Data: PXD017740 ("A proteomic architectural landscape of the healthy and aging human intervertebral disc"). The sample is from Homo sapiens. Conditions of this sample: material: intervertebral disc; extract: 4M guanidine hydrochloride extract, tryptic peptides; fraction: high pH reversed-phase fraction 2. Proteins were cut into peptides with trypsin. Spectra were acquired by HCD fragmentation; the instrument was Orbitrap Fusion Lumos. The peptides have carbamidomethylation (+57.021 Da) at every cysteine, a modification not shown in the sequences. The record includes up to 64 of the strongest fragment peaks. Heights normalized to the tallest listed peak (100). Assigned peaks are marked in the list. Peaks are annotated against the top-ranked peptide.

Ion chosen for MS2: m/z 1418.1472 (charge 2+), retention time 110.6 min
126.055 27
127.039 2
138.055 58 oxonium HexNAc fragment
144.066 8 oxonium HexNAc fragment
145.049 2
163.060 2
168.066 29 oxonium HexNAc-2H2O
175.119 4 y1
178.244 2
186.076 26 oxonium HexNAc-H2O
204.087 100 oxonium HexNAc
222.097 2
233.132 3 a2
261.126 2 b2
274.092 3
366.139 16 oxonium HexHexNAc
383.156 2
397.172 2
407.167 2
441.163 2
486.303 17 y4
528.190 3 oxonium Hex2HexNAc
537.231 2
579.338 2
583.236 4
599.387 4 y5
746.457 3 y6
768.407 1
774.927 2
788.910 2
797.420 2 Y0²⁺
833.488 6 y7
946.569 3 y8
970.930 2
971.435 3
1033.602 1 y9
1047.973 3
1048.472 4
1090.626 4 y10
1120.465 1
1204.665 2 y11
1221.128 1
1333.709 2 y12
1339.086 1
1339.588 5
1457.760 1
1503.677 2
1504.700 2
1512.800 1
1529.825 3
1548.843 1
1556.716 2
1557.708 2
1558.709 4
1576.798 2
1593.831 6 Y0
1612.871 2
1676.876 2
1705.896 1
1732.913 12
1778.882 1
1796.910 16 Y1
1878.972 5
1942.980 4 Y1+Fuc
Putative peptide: M(ox)IEN(HexNAc3Hex3Fuc1)GSLSFLPTLR
Certainty: 0.90
Modified residues: oxidation on M1 and an N-glycan of composition HexNAc3Hex3Fuc1 on N4
Formula: C118H195N21O56S
Calculated mass: 2834.2777 Da
Mass error: +0.7 ppm
Intensity explained: 72%
Taxon: Homo sapiens
Measured neutral mass: 2834.280 Da
Order not fixed by the main ion series: M1-I2, P11-L13